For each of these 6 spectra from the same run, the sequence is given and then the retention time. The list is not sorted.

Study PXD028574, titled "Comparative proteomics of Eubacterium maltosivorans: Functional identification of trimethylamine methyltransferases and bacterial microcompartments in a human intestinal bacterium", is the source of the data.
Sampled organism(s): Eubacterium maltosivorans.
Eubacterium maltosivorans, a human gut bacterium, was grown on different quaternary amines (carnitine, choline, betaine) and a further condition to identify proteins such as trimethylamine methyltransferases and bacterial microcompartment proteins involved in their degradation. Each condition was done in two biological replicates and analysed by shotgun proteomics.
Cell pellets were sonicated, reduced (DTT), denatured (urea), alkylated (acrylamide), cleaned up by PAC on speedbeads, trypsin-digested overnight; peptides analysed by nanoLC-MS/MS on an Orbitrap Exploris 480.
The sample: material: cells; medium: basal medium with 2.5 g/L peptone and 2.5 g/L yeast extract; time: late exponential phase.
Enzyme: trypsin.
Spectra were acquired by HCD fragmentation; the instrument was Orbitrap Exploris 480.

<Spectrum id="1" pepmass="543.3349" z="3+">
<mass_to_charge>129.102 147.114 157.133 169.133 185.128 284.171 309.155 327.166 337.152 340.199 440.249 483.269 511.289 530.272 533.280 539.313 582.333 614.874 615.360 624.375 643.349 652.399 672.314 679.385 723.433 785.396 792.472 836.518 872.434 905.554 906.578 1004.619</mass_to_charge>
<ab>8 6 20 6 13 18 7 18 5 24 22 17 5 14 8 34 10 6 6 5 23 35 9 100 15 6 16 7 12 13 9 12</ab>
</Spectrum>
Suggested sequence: IAPTQLVIIPVAQHK
Assignment confidence: 99%
Annotated peaks: 679.39 y6, 652.40 int(PTQLVI), 340.20 y6^2, 440.25 int(PTQL), 157.13 a2, 327.17 int(PTQ), 284.17 y2, 483.27 y4, 792.47 y7, 723.43 b7, 905.55 y8, 185.13 b2, 1004.62 y9, 582.33 y5, 533.28 int(PVAQH), 129.10 y1-H2O, 309.16 int(PTQ-H2O), 836.52 b8, 614.87 y11-NH3^2, 147.11 y1, 511.29 b5, 624.38 b6
RT (min): 28.1

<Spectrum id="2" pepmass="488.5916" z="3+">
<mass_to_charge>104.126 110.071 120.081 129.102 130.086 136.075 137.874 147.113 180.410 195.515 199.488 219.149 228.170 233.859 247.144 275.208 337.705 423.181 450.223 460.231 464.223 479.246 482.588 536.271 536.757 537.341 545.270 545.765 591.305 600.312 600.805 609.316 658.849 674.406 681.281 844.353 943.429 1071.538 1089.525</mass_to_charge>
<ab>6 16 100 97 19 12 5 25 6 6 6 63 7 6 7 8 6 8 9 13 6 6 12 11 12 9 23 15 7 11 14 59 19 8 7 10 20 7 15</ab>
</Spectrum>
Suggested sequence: FVKDNADHYVKK
Assignment confidence: 99%
Annotated peaks: 120.08 imm. F, 129.10 y1-H2O, 219.15 a2, 609.32 y10^2, 147.11 y1, 545.27 y9^2, 658.85 y11^2, 130.09 y1-NH3, 110.07 imm. H, 1089.53 y9, 600.81 y10-NH3^2, 536.76 y9-NH3^2, 136.08 imm. Y, 482.59 precursor-H2O^3, 536.27 y9-H2O^2, 600.31 y10-H2O^2, 537.34 y4, 275.21 y2, 674.41 y5, 247.14 b2, 228.17 int(VK), 1071.54 y9-H2O, 479.25 y8-NH3^2, 464.22 b8^2, 337.71 y5^2
RT (min): 5.1

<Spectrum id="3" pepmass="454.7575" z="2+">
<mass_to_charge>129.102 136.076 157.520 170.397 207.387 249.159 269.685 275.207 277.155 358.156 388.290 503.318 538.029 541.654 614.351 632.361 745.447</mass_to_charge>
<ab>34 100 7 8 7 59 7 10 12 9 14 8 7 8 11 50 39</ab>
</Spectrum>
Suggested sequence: YLEDIKK
Assignment confidence: 99%
Annotated peaks: 136.08 imm. Y, 249.16 a2, 632.36 y5, 745.45 y6, 129.10 y1-H2O, 388.29 y3, 277.16 b2, 614.35 y5-H2O, 275.21 y2, 503.32 y4
RT (min): 8.5

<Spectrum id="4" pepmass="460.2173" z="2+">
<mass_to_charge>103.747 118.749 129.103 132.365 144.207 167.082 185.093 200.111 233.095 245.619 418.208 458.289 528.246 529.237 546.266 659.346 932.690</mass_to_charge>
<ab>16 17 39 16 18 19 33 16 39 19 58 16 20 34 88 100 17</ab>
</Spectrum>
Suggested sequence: EMLQQDR
Assignment confidence: 98%
Annotated peaks: 659.35 y5, 546.27 y4, 418.21 y3, 233.10 a2, 529.24 y4-NH3, 528.25 y4-H2O
RT (min): 6.6

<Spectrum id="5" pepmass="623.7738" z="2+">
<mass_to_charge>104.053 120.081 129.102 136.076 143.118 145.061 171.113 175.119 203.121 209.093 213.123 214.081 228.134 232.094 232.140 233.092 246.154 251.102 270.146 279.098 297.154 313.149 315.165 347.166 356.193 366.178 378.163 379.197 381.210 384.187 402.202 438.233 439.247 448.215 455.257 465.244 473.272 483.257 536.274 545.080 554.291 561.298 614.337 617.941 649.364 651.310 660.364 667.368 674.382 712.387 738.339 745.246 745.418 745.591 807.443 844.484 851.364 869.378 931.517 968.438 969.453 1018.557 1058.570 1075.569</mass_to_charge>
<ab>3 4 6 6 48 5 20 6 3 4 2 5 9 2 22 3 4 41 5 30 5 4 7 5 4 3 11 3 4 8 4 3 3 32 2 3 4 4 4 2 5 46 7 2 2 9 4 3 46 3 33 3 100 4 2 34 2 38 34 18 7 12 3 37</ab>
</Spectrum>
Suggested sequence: DYVMSFEEAR
Assignment confidence: 99%
Annotated peaks: 251.10 a2, 869.38 y7, 738.34 y6, 279.10 b2, 968.44 y8, 378.16 b3, 651.31 y5, 136.08 imm. Y, 175.12 y1, 120.08 imm. F, 246.15 y2, 104.05 imm. M, 851.36 y7-H2O
Another precursor seems to contribute: GLGSSVALITDGR (2+, m/z 623.34): 171.11 b2, 228.13 b3, 232.14 y2, 315.17 b4, 347.17 y3, 448.22 y4, 561.30 y5, 674.38 y6, 745.42 y7, 844.48 y8, 931.52 y9, 1075.57 y11
RT (min): 25.4

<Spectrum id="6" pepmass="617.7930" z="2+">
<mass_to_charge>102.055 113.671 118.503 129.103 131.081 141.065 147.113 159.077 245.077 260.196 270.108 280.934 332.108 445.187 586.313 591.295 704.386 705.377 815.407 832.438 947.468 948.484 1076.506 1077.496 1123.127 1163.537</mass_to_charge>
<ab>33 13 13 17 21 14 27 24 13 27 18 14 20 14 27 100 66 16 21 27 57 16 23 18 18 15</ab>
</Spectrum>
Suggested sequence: ASEDQISEDIK
Assignment confidence: 99%
Annotated peaks: 591.30 y5, 704.39 y6, 947.47 y8, 102.06 imm. E, 147.11 y1, 832.44 y7, 260.20 y2, 159.08 b2, 1076.51 y9, 131.08 a2, 815.41 y7-NH3, 332.11 int(SED), 270.11 b3-H2O, 129.10 y1-H2O, 1163.54 y10, 141.07 b2-H2O, 245.08 int(ED)
RT (min): 13.1